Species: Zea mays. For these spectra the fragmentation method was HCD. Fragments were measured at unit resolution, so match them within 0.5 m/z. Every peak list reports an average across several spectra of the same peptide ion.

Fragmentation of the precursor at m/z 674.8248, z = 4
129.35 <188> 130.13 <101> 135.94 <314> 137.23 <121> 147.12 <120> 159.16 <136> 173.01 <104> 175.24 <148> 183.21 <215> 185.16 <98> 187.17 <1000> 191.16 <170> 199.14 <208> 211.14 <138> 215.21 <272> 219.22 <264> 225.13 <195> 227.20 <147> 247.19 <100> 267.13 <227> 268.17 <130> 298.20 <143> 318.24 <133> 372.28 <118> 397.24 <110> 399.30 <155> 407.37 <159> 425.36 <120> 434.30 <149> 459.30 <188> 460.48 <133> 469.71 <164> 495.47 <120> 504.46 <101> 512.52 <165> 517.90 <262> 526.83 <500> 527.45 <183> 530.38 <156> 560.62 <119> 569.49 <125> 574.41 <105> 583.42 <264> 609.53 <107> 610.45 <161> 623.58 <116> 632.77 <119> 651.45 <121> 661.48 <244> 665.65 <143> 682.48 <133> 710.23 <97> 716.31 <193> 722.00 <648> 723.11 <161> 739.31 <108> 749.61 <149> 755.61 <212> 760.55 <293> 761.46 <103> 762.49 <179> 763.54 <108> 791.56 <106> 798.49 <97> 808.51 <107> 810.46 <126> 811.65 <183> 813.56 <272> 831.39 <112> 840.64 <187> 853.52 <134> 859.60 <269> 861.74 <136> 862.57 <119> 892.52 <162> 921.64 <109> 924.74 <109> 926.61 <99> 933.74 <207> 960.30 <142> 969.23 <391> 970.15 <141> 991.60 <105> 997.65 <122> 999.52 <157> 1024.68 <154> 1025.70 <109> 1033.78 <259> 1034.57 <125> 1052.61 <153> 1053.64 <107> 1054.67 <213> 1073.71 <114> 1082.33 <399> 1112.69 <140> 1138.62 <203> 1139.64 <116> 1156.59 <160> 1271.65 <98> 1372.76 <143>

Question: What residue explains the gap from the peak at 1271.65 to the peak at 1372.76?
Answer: The step is 101.11; threonine (T) has residue mass 101.05 and matches it.

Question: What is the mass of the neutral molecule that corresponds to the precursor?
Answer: 2695.270 Da, i.e. (m/z − 1.00728) × 4.

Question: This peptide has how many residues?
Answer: Number of residues: 24.

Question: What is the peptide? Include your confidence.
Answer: TIFATPEASVGLHTDC[Carbamidomethyl]SFSYIHSR (confident, 99%)

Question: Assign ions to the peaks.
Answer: y1 175.24, y3 399.30, y6 762.49, y9 1156.59, y10 1271.65, y11 1372.76, y14^2 840.64, y16^2 933.74, y17^2 969.23, y18^2 1033.78, y19^2 1082.33, y19^3 722.00, b2 215.21, b8 831.39, b10-18 999.52, a2 187.17, y12^2 or y20^3 755.61, imm Y 135.94, y6 iso1 763.54

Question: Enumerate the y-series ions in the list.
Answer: y1, y3, y6, y9, y10, y11, y14, y16, y17, y18 and y19.

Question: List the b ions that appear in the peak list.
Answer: b2 and b8.

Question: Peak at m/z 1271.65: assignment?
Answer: m/z 1271.65 represents y10, namely the last 10 residues (DCSFSYIHSR), charge 1+.